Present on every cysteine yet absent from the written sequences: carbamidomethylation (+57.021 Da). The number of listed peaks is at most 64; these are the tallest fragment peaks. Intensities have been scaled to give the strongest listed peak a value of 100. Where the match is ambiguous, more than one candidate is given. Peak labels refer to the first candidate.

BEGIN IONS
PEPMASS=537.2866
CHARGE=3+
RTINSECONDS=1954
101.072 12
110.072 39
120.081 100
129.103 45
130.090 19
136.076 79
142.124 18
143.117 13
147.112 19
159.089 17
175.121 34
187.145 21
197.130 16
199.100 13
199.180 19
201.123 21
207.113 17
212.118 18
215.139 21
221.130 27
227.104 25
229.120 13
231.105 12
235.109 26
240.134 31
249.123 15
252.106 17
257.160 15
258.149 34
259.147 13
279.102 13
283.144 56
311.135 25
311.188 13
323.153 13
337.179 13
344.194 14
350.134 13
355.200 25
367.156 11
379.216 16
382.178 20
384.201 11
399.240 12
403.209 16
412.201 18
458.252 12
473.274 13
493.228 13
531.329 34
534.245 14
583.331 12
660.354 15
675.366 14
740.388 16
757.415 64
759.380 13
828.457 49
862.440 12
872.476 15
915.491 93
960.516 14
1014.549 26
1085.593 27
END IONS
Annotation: 175.121 = y1 +R; 531.329 = y4 +KLD; 757.415 = y6 +PE; 379.216 = y6(2+); 828.457 = y7 +A; 915.491 = y8 +S; 458.252 = y8(2+); 1014.549 = y9 +V; 1085.593 = y10 +A; 215.139 = b2 +LT; 257.160 = y4-H2O(2+); 740.388 = y6-NH3; 197.130 = b2-H2O; 344.194 = b3-H2O; 187.145 = a2; 201.123 = int LD-CO; 207.113 = int YA-CO; 221.130 = int TF-CO; 227.104 = int PE; 229.120 = int LD; 235.109 = int YA; 249.123 = int TF; 355.200 = int PEK; 382.178 = int FYA; 120.081 = F immonium; 136.076 = Y immonium
Top hit: LTFYAVSAPEKLDR [probable, 90%]
Molecular formula: C74H116N18O22
Calculated monoisotopic mass: 1608.8512 Da
Precursor error: -8.2 ppm
Bonds covered: 8 of 13
Observed mass: 1608.838 Da

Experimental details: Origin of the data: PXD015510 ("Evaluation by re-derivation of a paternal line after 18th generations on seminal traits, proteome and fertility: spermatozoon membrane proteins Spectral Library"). Sample source (organism): Oryctolagus cuniculus cuniculus. Recorded for this sample: strain: paternal line R; material: spermatozoa. Proteins were proteolysed with trypsin. Spectra from TripleTOF 5600.